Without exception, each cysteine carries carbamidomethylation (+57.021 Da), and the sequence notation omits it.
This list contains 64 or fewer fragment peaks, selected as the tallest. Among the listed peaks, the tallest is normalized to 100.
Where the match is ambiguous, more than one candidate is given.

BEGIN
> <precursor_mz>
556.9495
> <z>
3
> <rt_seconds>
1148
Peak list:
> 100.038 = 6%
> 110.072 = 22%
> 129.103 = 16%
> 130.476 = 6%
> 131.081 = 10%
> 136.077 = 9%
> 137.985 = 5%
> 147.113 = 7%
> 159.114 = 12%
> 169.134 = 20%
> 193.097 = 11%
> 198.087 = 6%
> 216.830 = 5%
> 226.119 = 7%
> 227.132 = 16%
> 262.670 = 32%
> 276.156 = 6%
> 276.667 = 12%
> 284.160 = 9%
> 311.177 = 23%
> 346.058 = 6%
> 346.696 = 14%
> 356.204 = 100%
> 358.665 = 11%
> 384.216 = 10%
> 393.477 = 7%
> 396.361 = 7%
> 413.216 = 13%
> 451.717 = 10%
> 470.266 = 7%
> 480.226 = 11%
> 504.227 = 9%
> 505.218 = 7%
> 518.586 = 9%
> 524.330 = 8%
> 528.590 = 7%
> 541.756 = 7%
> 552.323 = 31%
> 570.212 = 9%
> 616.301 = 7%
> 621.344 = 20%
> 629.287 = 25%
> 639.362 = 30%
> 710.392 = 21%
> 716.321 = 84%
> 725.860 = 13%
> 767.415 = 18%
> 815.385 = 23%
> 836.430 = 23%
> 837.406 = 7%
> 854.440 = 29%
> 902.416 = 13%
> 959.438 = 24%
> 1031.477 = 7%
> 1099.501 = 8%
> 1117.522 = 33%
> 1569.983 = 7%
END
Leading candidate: RAQPVSAGSVSSEHEK, 99%
Modifications: none
Molecular formula: C68H113N23O26
Monoisotopic mass: 1667.8227 Da
Mass error: +2.4 ppm
Peak assignments: 147.113 [y(1)], 276.156 [y(2)], 413.216 [y(3)], 629.287 [y(5)], 716.321 [y(6)], 358.665 [y(6)²⁺], 815.385 [y(7)], 902.416 [y(8)], 451.717 [y(8)²⁺], 959.438 [y(9)], 480.226 [y(9)²⁺], 1117.522 [y(11)], 356.204 [b(3)], 227.132 [b(4)²⁺], 552.323 [b(5)], 276.667 [b(5)²⁺], 639.362 [b(6)], 710.392 [b(7)], 767.415 [b(8)], 384.216 [b(8)²⁺], 854.440 [b(9)], 129.103 [y(1)-H2O], 1099.501 [y(11)-H2O], 621.344 [b(6)-H2O], 311.177 [b(6)-H2O²⁺], 346.696 [b(7)-H2O²⁺], 836.430 [b(9)-H2O], 837.406 [b(9)-NH3], 524.330 [a(5)], 226.119 [int. QP], 284.160 [int. PVS], 110.072 [imm. H]

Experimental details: Protease for the digest: trypsin. Mass spectrometer: Q Exactive. Fragmentation method: HCD.